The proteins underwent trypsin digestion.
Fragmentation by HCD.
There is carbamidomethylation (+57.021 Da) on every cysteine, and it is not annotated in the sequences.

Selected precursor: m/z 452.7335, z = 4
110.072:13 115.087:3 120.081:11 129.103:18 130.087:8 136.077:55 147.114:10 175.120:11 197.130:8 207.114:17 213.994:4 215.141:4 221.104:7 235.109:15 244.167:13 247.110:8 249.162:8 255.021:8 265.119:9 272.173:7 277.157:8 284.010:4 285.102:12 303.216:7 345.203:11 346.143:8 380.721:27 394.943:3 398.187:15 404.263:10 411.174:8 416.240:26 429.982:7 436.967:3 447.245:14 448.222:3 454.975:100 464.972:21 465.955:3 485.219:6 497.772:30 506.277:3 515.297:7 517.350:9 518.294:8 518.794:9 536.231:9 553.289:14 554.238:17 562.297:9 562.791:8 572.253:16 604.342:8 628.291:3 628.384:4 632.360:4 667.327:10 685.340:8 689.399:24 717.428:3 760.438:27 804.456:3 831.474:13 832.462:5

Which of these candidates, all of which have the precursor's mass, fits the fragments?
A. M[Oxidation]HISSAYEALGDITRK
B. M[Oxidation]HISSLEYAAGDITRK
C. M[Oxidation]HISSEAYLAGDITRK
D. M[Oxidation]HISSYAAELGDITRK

B

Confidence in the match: 0.99
Annotated peaks: 147.114 -> y1, 303.216 -> y2, 404.263 -> y3, 517.350 -> y4, 689.399 -> y6, 345.203 -> y6++, 760.438 -> y7, 380.721 -> y7++, 831.474 -> y8, 416.240 -> y8++, 497.772 -> y9++, 562.297 -> y10++, 285.102 -> b2, 398.187 -> b3, 485.219 -> b4, 572.253 -> b5, 685.340 -> b6, 129.103 -> y1-H2O, 130.087 -> y1-NH3, 553.289 -> y10-H2O++, 221.104 -> b2-CH4SO, 554.238 -> b5-H2O, 667.327 -> b6-H2O, 197.130 -> int IT-H2O, 207.114 -> int YA-CO, 215.141 -> int IT, 235.109 -> int YA, 110.072 -> immonium H, 136.077 -> immonium Y